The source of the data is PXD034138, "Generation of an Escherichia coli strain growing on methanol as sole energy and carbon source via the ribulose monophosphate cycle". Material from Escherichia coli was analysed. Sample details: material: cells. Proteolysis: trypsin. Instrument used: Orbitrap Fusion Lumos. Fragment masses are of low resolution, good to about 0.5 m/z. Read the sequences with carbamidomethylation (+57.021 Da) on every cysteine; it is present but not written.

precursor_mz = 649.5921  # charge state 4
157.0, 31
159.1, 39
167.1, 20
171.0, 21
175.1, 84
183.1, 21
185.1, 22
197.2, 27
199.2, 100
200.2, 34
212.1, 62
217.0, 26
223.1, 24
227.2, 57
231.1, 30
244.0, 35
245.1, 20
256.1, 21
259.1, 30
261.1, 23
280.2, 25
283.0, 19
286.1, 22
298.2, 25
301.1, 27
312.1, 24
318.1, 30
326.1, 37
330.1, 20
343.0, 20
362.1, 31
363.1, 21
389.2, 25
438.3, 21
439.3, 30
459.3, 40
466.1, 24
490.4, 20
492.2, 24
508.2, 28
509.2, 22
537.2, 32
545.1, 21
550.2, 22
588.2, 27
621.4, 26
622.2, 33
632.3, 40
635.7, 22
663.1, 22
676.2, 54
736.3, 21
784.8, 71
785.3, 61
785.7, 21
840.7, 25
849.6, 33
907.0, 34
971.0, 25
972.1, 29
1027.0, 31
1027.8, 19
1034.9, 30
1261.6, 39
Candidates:
#1 LLASAAQENEPFWRLPLAEFHR (99%)
Chemical formula: C120H179N33O32; Share of listed intensity explained: 35%; Protein: Peptidase B (pepB, P37095); Position in protein: 331-352; Protein's organism: Escherichia coli
Ions assigned: 159.1 imm. W, 175.1 y1, 199.2 a2, 227.2 b2, 280.2 b3-H2O, 298.2 b3, 312.1 y2, 330.1 y5²⁺, 438.3 b5-H2O, 459.3 y3, 588.2 y4, 663.1 y10²⁺, 736.3 y11²⁺, 784.8 y12²⁺, 849.6 y13²⁺, 907.0 y14²⁺, 971.0 y15²⁺, 1034.9 y16²⁺